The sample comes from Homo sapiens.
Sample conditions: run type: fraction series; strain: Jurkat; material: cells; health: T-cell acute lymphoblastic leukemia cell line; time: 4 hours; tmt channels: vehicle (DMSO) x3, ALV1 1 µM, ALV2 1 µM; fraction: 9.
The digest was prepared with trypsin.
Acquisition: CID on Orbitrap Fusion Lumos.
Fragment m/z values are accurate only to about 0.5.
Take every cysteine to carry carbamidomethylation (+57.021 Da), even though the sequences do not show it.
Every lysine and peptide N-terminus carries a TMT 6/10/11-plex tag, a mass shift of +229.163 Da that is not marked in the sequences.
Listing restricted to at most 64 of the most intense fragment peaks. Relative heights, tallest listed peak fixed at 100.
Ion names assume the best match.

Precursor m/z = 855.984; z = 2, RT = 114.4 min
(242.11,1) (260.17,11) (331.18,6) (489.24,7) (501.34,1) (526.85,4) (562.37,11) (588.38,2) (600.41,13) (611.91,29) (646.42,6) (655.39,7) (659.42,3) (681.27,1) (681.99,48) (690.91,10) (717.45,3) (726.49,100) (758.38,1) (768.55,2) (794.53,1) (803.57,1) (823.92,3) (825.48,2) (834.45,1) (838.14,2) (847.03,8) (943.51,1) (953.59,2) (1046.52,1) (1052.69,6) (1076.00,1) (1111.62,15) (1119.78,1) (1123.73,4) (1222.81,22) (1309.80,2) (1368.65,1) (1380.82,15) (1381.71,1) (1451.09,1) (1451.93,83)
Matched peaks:
- 260.17: y3 +PGS
- 331.18: y4 +A
- 489.24: y6 +SA
- 588.38: y7 +V
- 659.42: y8 +A
- 1111.62: y14
- 501.34: b3 +LAS
- 600.41: b4 +V
- 768.55: b6 +PA
- 953.59: b9 +GGA
- 1052.69: b10 +V
- 1123.73: b11 +A
- 1222.81: b12 +V
- 1309.80: b13 +S
- 1380.82: b14 +A
- 1451.93: b15 +A
- 847.03: precursor-H2O++
- 1381.71: b14 isotope
Best hit: LASVPAGGAVAVSAAPGS (confidence 0.99)
Chemical formula: C72[13C]4H128N19[15N]O24; Monoisotopic mass: 1709.9515 Da; Matched intensity: 46%; Bonds covered: 10 of 17; From protein: Large ribosomal subunit protein P2 (RPLP2, P05387); Position in protein: 62-79; Protein's organism: Homo sapiens; Neutral mass: 1709.953 Da; Peptide ends: one end was not made by the enzyme